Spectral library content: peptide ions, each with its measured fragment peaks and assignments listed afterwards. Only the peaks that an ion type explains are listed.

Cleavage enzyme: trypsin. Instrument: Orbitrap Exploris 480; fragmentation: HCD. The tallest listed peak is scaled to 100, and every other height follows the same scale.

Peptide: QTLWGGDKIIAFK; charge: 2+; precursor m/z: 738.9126
101.071	13	a1+
120.081	35	imm. F
129.102	39	y1-H2O+
130.086	15	y1-NH3+
147.113	32	y1+
159.091	31	imm. W
202.118	10	a2+
212.102	25	b2-H2O+
230.113	35	b2+
294.181	24	y2+
325.187	21	b3-H2O+
343.197	16	b3+
365.218	20	y3+
478.304	12	y4+
512.252	8	b4-NH3+
567.818	22	y10++
624.363	19	y11++
719.484	8	y6+
729.908	65	precursor-H2O++
730.403	100	precursor-NH3++
891.537	11	y8+
948.551	68	y9+
982.503	13	b9-NH3+
1095.589	8	b10-NH3+
1134.628	54	y10+
1247.716	23	y11+
Reliability: 0.99